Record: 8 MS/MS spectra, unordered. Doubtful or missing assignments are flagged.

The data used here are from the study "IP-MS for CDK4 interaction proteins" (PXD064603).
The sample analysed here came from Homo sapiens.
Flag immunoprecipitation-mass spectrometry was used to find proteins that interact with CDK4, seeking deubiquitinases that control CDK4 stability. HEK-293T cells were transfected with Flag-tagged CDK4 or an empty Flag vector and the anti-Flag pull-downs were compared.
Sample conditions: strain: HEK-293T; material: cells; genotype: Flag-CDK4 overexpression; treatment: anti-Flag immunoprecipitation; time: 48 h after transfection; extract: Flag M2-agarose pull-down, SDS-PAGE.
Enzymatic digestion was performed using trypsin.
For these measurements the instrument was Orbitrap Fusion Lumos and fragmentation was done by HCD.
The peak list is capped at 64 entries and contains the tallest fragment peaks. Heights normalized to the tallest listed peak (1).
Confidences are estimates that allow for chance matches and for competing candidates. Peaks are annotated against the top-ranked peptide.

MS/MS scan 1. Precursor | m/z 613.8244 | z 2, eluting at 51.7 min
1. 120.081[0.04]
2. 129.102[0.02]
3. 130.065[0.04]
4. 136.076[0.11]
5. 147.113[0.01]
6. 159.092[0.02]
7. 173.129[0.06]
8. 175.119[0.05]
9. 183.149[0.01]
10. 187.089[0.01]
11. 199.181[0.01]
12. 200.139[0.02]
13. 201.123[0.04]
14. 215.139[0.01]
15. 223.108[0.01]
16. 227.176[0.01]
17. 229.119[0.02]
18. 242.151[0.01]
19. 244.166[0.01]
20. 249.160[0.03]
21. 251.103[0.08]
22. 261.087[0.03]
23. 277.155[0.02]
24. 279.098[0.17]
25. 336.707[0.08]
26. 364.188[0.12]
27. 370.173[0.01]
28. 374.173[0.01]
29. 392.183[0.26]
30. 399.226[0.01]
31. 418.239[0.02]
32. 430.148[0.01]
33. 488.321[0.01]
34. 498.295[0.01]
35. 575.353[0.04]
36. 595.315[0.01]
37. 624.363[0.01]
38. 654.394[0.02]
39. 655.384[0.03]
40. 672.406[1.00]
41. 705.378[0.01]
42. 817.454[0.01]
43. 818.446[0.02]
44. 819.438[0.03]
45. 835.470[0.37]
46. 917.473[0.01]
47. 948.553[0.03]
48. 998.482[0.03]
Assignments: 175.119 [y(1) +R], 488.321 [y(4) +TLV], 575.353 [y(5) +S], 672.406 [y(6) +P], 336.707 [y(6)²⁺], 835.470 [y(7) +Y], 418.239 [y(7)²⁺], 948.553 [y(8) +L], 279.098 [b(2) +[+27.9949]-SY], 392.183 [b(3) +L], 654.394 [y(6)-H2O], 655.384 [y(6)-NH3], 817.454 [y(7)-H2O], 818.446 [y(7)-NH3], 261.087 [b(2)-H2O], 374.173 [b(3)-H2O], 251.103 [a(2)], 364.188 [a(3)], 215.139 [int TL], 249.160 [int YL-CO], 277.155 [int YL], 399.226 [int PSTL], 498.295 [int PSTLV], 136.076 [imm Y]
Candidates:
- [+27.9949]-SYLYPSTLVR, leaning, 80%
- S[+27.9949]YLYPSTLVR, doubtful, 5%
The site of the modification is ambiguous.

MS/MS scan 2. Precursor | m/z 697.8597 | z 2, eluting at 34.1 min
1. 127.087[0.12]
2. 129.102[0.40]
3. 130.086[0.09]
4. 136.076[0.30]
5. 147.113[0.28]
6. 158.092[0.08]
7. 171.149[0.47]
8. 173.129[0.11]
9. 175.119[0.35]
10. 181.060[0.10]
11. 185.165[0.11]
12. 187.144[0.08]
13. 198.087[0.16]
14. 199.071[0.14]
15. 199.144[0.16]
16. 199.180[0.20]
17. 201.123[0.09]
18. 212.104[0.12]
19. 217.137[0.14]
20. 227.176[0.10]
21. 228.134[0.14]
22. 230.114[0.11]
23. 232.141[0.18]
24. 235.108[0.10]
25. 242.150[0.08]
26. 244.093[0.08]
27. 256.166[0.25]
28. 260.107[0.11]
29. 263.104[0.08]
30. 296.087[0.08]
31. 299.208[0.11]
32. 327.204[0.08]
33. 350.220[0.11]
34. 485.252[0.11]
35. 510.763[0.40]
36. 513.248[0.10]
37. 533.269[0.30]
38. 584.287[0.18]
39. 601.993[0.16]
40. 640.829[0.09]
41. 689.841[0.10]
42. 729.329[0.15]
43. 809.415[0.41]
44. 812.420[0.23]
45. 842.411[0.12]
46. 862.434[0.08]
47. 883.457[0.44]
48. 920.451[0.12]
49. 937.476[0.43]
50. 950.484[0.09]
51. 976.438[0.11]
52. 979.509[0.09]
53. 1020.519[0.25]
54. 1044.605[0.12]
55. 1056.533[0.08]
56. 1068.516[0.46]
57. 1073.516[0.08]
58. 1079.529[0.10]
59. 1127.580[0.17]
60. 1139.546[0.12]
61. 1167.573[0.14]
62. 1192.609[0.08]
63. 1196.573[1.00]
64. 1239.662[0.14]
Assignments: 175.119 [y(1) +R], 533.269 [y(4) +SVD[+57.0215]], 809.415 [y(6) +LY], 937.476 [y(7) +Q], 1068.516 [y(8) +M], 1139.546 [y(9) +A], 1196.573 [y(10) +G], 199.144 [b(2) +VV], 256.166 [b(3) +G], 327.204 [b(4) +A], 158.092 [y(1)-NH3], 920.451 [y(7)-NH3], 171.149 [a(2)], 299.208 [a(4)], 228.134 [int VGA], 260.107 [int GAM], 136.076 [imm Y]
Candidates:
- VVGAMQLYSVD[+57.0215]R, leaning, 70%

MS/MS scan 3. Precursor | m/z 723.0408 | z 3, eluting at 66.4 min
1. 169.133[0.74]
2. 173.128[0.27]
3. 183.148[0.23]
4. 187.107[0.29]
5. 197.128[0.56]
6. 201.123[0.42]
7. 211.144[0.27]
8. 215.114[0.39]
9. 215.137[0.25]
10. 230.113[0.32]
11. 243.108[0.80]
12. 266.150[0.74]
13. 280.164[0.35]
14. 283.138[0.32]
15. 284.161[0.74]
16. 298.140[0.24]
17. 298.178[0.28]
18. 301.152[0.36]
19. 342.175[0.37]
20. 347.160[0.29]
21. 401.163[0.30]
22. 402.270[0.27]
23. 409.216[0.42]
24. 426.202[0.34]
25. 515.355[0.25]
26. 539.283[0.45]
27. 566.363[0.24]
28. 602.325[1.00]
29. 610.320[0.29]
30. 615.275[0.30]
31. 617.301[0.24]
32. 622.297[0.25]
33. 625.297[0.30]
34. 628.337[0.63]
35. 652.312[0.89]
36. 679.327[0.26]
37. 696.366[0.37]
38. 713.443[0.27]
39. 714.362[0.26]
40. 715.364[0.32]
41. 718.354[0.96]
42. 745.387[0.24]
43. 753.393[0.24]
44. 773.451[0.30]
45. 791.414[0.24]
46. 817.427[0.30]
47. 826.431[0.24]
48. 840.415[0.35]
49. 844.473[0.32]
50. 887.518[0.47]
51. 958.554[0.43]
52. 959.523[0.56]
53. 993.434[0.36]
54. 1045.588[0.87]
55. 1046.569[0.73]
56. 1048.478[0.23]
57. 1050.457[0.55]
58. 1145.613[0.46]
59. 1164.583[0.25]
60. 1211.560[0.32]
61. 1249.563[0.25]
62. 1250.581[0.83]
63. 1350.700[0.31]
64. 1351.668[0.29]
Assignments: 402.270 [y(4)], 515.355 [y(5) +L], 887.518 [y(9)], 958.554 [y(10) +A], 1045.588 [y(11) +S], 1350.700 [y(14) +SSM], 243.108 [b(2) +[+57.0215]-NA], 342.175 [b(3) +V], 718.354 [b(6) +TQF], 817.427 [b(7) +V], 201.123 [y(2)-NH3], 426.202 [b(4)-NH3], 215.114 [a(2)], 230.113 [int ASA]
Candidates:
- [+57.0215]-NAVTQFVSSMSASADVLALAK, doubtful, 35%

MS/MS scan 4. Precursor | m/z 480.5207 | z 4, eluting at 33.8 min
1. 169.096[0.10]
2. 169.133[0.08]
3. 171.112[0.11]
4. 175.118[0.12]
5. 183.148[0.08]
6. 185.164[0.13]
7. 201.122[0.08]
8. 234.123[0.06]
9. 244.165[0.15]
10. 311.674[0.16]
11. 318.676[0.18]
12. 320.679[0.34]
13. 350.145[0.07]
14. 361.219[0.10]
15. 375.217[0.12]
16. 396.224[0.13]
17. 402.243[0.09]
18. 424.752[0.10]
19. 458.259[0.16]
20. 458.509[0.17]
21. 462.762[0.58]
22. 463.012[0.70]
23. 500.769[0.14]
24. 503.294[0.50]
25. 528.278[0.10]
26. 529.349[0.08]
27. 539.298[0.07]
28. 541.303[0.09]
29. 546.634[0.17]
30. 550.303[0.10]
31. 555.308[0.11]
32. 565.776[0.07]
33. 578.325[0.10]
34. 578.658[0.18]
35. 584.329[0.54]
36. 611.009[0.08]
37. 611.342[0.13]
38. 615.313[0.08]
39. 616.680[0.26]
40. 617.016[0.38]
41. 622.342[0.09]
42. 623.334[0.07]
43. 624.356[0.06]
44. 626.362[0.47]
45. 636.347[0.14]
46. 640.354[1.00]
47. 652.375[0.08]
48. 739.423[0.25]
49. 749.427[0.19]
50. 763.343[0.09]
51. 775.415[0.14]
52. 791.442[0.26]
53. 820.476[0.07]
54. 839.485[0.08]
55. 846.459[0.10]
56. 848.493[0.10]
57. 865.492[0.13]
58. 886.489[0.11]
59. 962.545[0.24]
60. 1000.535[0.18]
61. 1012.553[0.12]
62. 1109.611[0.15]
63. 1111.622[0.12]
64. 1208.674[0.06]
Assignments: 175.118 [y(1) +R], 402.243 [y(3) +NL], 503.294 [y(4) +T], 640.354 [y(5) +H], 320.679 [y(5)²⁺], 739.423 [y(6) +V], 886.489 [y(7) +F], 1000.535 [y(8) +N], 500.769 [y(8)²⁺], 550.303 [y(9)²⁺ +V], 546.634 [y(13)³⁺], 584.329 [y(14)³⁺ +I], 616.680 [y(15)³⁺ +P], 462.762 [y(15)⁴⁺], 169.096 [b(2) +AP], 622.342 [y(5)-H2O], 311.674 [y(5)-H2O²⁺], 541.303 [y(9)-H2O²⁺], 636.347 [int PIRPD[+57.0215]], 749.427 [int PIRPD[+57.0215]I], 463.012 [y(15)⁴⁺ iso1], 617.016 [y(15)³⁺ iso1]
Candidates:
- APIRPD[+57.0215]IVNFVHTNLR, tentative, 50%
- [+57.0215]-APIRPDIVNFVHTNLR, doubtful, 20%
The site of the modification is ambiguous.

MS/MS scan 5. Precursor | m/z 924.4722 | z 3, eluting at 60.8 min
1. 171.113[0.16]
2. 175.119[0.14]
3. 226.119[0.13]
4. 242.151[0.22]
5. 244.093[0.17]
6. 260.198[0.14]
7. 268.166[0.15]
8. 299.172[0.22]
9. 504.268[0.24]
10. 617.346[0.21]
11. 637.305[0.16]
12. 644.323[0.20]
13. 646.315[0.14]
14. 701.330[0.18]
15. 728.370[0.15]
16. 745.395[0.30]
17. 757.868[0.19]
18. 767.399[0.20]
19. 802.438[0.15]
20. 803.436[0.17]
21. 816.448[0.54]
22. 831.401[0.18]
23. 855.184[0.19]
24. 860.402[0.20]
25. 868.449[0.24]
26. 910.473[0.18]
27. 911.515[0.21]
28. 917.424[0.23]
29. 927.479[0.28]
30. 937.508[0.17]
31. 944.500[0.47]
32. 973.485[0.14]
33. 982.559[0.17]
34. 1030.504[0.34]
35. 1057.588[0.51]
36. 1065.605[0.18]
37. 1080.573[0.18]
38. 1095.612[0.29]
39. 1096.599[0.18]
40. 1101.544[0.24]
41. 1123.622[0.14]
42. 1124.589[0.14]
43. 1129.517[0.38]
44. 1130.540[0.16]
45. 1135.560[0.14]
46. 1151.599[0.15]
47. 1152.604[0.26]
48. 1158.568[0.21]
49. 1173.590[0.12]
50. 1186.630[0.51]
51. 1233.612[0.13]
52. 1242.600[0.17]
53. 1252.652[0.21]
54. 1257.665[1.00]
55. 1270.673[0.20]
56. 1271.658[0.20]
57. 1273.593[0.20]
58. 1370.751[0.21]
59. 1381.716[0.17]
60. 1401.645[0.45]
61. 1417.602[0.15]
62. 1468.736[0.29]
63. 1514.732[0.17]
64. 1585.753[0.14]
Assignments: 260.198 [y(2) +LK], 504.268 [y(4) +DE], 617.346 [y(5) +I], 745.395 [y(6) +Q], 816.448 [y(7) +A], 944.500 [y(8) +Q], 1057.588 [y(9) +L], 1186.630 [y(10) +E], 1257.665 [y(11) +A], 1370.751 [y(12) +I], 644.323 [b(6)], 860.402 [b(8) +TD], 973.485 [b(9) +L], 1101.544 [b(10) +Q], 1273.593 [b(11) +D[+57.0215]], 637.305 [b(11)²⁺], 1401.645 [b(12) +Q], 701.330 [b(12)²⁺], 1514.732 [b(13) +I], 757.868 [b(13)²⁺], 1585.753 [b(14) +A], 728.370 [y(6)-NH3], 927.479 [y(8)-NH3], 242.151 [int LQ]
Candidates:
- KLDGETTDLQD[+57.0215]QIAELQAQIDELK, doubtful, 35%
- KLDGETTD[+57.0215]LQDQIAELQAQIDELK, doubtful, 30%
The site of the modification is ambiguous.

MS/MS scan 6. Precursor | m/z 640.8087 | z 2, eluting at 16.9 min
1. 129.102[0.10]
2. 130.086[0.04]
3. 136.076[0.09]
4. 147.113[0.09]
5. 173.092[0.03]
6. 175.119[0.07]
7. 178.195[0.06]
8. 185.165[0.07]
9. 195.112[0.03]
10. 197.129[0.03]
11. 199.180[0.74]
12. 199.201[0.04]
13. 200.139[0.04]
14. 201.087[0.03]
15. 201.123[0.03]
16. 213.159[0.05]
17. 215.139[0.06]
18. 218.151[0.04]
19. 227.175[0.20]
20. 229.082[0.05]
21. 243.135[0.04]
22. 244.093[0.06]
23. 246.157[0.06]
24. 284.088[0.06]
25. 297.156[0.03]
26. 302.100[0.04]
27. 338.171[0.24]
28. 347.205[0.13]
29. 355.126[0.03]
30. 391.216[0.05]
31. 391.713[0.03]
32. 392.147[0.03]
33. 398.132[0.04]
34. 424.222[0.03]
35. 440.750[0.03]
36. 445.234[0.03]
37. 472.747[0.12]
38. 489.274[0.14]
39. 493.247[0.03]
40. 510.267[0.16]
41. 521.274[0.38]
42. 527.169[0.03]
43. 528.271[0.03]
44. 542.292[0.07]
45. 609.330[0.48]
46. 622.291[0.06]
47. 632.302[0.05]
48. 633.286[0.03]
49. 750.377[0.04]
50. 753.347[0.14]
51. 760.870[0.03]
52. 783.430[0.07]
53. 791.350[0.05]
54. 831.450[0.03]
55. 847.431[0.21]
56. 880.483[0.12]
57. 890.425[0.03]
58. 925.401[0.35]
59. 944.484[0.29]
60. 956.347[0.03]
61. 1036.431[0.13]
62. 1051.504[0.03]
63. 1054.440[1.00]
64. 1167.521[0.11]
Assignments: 175.119 [y(1) +R], 246.157 [y(2) +A], 347.205 [y(3) +T], 510.267 [y(4) +Y], 753.347 [y(6) +NE], 925.401 [y(7) +D[+57.0215]], 1054.440 [y(8) +E], 1167.521 [y(9) +I], 227.175 [b(2) +LI], 528.271 [b(4) +ED[+57.0215]], 493.247 [y(4)-NH3], 622.291 [y(5)-NH3], 1036.431 [y(8)-H2O], 199.180 [a(2)], 632.302 [precursor-NH3²⁺], 173.092 [int TA], 215.139 [int IE-CO], 243.135 [int IE], 244.093 [int NE], 284.088 [int ED[+57.0215]-H2O], 302.100 [int ED[+57.0215]], 136.076 [imm Y]
Candidates:
- LIED[+57.0215]NEYTAR, leaning, 75%

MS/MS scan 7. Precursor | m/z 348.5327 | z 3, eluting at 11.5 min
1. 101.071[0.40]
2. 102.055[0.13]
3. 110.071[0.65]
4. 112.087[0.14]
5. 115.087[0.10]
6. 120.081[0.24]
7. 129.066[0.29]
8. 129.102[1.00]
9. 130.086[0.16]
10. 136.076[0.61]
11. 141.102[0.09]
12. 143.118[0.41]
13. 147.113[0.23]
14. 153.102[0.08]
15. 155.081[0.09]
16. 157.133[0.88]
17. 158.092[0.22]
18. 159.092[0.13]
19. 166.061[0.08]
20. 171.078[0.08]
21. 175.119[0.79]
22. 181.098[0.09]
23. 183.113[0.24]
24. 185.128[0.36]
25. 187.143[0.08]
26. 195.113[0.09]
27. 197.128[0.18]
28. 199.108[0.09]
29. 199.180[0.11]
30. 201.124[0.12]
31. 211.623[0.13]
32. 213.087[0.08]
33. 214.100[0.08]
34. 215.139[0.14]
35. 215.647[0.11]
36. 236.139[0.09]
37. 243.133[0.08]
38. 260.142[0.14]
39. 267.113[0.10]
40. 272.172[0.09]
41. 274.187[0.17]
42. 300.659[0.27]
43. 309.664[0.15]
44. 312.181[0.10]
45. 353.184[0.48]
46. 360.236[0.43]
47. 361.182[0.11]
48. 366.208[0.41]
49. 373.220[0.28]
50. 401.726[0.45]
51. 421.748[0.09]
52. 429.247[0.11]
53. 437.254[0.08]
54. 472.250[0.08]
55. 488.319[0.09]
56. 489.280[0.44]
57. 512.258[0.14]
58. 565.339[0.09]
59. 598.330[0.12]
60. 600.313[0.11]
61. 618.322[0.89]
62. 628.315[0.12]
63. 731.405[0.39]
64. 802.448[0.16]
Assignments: 175.119 [y(1) +R], 360.236 [y(2) +K[+57.0215]], 489.280 [y(3) +E], 618.322 [y(4) +E], 309.664 [y(4)²⁺], 731.405 [y(5) +L], 366.208 [y(5)²⁺], 802.448 [y(6) +A], 401.726 [y(6)²⁺], 129.066 [b(2) +GA], 158.092 [y(1)-NH3], 472.250 [y(3)-NH3], 236.139 [y(3)-H2O²⁺], 600.313 [y(4)-H2O], 300.659 [y(4)-H2O²⁺], 101.071 [a(2)], 102.055 [imm E], 112.087 [imm R-NH3]
Candidates:
- GALALEEK[+57.0215]R, leaning, 70%

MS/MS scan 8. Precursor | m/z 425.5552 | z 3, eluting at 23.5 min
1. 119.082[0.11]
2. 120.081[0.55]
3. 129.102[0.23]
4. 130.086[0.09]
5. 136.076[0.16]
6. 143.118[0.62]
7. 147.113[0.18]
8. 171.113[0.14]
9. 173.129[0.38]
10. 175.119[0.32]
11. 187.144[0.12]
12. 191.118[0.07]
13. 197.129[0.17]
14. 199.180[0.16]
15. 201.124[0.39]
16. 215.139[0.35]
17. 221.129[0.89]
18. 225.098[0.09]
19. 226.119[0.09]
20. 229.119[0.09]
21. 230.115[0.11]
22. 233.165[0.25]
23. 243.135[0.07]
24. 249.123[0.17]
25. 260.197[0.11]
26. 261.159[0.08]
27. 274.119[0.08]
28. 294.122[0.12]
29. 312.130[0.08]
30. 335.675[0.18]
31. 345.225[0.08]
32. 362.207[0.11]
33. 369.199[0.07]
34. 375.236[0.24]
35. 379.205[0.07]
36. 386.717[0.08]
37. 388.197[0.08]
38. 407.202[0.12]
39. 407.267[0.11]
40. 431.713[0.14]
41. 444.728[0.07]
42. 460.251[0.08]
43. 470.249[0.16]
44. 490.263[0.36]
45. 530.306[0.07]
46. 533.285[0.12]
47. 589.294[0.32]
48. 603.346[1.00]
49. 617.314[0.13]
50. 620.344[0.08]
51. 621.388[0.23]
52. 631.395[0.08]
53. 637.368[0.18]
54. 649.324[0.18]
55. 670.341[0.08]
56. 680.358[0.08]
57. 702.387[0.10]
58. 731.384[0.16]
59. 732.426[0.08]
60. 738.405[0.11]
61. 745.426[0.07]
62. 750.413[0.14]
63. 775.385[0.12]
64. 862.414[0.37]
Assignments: 175.119 [y(1) +R], 369.199 [y(2) +H[+57.0215]], 470.249 [y(3) +T], 617.314 [y(4) +F], 775.385 [y(6) +GT], 388.197 [y(6)²⁺], 862.414 [y(7) +S], 431.713 [y(7)²⁺], 171.113 [b(2) +GL], 143.118 [a(2)], 120.081 [imm F]
Candidates:
- GLEISGTFTH[+57.0215]R, fairly confident, 90%